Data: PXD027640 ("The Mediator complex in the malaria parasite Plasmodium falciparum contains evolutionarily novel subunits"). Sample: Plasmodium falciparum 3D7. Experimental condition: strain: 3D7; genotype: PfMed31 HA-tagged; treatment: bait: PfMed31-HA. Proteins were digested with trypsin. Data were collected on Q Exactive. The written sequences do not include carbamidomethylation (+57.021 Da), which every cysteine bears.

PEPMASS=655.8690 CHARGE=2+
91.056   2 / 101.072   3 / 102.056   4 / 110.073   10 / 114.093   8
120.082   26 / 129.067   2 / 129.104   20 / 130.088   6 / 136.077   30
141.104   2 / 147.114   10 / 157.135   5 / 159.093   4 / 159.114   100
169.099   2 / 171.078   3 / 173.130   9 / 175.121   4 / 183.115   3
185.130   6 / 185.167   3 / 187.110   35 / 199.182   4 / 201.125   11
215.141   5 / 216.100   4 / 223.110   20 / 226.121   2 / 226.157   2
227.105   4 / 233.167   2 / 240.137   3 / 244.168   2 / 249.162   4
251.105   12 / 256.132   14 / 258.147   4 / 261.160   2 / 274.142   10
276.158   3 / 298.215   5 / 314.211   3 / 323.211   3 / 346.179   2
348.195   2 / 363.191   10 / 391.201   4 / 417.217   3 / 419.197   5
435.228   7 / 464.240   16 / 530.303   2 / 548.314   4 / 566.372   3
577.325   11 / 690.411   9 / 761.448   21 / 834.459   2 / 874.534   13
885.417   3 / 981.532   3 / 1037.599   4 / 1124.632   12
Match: SVSYIALLTSEK (fairly high, 90%)
Formula: C59H99N13O20 | Calculated mass: 1309.7129 Da | Precursor error: +8.0 ppm | Share of listed intensity explained: 72% | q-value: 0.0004 | From protein: ATP-dependent RNA helicase (PF3D7_1021500, Q8IJI8) | Protein positions: 505-516 | Taxon: Plasmodium falciparum | Measured neutral mass: 1309.723 Da | Order not fixed by the main ion series: S1-V2
Marked peaks: 102.056 imm E, 129.104 y1-H2O, 130.088 y1-NH3, 136.077 imm Y, 147.114 y1, 157.135 int. IA-CO, 159.114 a2, 169.099 b2-H2O, 185.130 int. IA, 187.110 b2, 215.141 int. LT, 223.110 int. SY-CO, 251.105 int. SY, 256.132 b3-H2O, 258.147 y2-H2O, 274.142 b3, 276.158 y2, 298.215 int. IAL, 348.195 int. YIA, 363.191 y3, 419.197 b4-H2O, 435.228 int. SYIA, 464.240 y4, 577.325 y5, 690.411 y6, 761.448 y7, 874.534 y8, 1037.599 y9, 1124.632 y10